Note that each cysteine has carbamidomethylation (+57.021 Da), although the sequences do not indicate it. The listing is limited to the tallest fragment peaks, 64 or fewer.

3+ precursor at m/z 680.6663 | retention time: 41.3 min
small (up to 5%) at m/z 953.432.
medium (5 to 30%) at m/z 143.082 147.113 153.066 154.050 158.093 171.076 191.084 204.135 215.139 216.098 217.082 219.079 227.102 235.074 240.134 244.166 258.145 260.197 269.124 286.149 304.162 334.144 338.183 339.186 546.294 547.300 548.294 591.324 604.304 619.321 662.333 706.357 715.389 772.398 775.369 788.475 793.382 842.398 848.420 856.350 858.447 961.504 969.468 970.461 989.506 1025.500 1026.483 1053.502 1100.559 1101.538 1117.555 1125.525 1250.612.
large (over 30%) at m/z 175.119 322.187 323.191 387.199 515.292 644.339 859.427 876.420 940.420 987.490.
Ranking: {"ERYGISSM(ox)IQSQEKPDR": "99%"}
Monoisotopic mass: 2038.9742 Da | Precursor error: +1.4 ppm | Cleavages seen: 12 of 16 | Protein: Aspartate--tRNA ligase, cytoplasmic (DARS1, P14868) | Species: Homo sapiens | Stretches of unproven order: E1-R2, Y3-I5, P15-D16
Fragment ions: [(175.12, "y1"), (387.20, "y3"), (515.29, "y4"), (644.34, "y5"), (772.40, "y6"), (859.43, "y7"), (987.49, "y8"), (1100.56, "y9"), (286.15, "b2"), (619.32, "b5"), (706.36, "b6"), (793.38, "b7"), (940.42, "b8"), (1053.50, "b9"), (158.09, "y1-NH3"), (842.40, "y7-NH3"), (969.47, "y8-H2O"), (970.46, "y8-NH3"), (269.12, "b2-NH3"), (775.37, "b7-H2O"), (876.42, "b8-CH4SO"), (989.51, "b9-CH4SO"), (591.32, "a5"), (216.10, "int(QS)"), (235.07, "int(SM(ox))"), (240.13, "int(EK-H2O)"), (258.15, "int(EK)")]

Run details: This one is from Homo sapiens. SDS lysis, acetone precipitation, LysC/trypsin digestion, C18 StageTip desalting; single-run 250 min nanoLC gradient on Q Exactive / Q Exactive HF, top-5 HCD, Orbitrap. The sample: material: cell line; strain: OVCAR5. Protease used: trypsin. The fragmentation method was HCD.